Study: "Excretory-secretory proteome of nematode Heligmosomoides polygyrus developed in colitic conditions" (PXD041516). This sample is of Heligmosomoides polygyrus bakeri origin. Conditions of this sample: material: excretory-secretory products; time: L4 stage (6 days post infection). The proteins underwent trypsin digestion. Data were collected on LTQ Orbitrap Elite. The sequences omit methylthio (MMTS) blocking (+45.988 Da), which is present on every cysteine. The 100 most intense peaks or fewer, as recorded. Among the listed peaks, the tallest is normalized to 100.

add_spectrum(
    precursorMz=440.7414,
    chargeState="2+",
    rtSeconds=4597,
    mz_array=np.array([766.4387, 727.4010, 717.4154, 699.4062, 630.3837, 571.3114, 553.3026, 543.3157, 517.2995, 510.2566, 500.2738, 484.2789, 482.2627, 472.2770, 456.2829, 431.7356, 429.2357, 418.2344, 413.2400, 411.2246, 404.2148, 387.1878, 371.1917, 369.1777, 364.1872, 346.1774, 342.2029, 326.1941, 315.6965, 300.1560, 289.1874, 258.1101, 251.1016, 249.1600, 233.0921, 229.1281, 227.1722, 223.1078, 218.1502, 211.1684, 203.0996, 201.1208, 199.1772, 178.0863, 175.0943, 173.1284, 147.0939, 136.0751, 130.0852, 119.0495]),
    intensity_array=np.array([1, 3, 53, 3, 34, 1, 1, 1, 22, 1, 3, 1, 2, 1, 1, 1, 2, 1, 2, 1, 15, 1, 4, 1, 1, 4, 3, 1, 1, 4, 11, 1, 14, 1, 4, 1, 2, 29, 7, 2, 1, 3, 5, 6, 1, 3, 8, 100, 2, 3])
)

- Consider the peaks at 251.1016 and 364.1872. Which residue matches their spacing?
  The peaks are 113.0856 apart, matching leucine or isoleucine (L/I) with residue mass 113.0841.

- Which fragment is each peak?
  y2 = 218.1502; y3 = 289.1874; y4 = 404.2148; y5 = 517.2995; y6 = 630.3837; y6^2+ = 315.6965; y7 = 717.4154; b2 = 251.1016; b3 = 364.1872; y1-NH3 = 130.0852; y2-NH3 = 201.1208; y4-NH3 = 387.1878; y5-NH3 = 500.2738; y7-H2O = 699.4062; b2-H2O = 233.0921; b3-H2O = 346.1774; a2 = 223.1078; prec-H2O^2+ = 431.7356; internal-DAA = 258.1101; internal-LDA = 300.1560; internal-LLD = 342.2029; internal-LDAA = 371.1917; internal-LLDA = 413.2400; internal-SLLD = 429.2357; immonium Y = 136.0751

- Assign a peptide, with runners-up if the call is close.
  YSLLDAAK (99%)

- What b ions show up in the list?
  b2 and b3.

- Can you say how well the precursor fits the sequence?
  By calculation the m/z is 440.7424, which means an error of -2.2 ppm.